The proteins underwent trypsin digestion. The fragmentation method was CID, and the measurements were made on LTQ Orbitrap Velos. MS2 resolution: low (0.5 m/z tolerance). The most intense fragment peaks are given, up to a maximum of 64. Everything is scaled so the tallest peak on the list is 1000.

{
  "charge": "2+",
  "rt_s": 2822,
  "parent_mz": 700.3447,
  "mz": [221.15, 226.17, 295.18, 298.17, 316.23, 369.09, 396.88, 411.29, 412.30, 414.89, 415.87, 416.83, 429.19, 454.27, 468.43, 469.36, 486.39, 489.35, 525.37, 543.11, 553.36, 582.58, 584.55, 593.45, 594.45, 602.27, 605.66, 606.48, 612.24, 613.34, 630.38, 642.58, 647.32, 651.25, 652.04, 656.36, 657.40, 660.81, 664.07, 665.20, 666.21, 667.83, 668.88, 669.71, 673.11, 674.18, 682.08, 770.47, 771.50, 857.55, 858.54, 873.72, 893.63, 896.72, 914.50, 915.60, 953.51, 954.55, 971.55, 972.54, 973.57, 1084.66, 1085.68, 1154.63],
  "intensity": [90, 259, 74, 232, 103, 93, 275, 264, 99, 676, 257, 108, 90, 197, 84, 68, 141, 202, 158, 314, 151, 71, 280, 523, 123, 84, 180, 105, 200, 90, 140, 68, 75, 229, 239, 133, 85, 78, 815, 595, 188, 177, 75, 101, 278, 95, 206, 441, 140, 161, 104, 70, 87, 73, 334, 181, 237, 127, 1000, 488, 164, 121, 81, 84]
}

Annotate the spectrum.
y9 (971.55), y11++ (593.45), y9 M+1 (972.54), y6 (770.47), y8 (914.50), y10++ (543.11), b4-H2O (411.29), y9-H2O (953.51), b3-H2O (298.17), y3 (489.35), y8 M+1 (915.60), y7 (857.55), b6-H2O (525.37), b5 or y9++ (486.39), y6 M+1 (771.50), b7 (630.38), y10 (1084.66), y7 M+1 (858.54), b3 (316.23), b4-H2O M+1 (412.30), b4 or y7++ (429.19), b10-H2O (893.63), b11 (1154.63), y4 (602.27), y10 M+1 (1085.68)

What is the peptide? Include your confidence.
DVTIGGSAPIY(ph)VK - probable

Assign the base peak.
The annotation at m/z 971.55 is y9, which stands for the last 9 residues (GGSAPIYVK), charge 1+.

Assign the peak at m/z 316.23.
m/z 316.23 is b3: the first 3 residues (DVT), charge 1+.

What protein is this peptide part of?
Partitioning defective 3 homolog (PARD3, Q8TEW0), residues 479 to 491.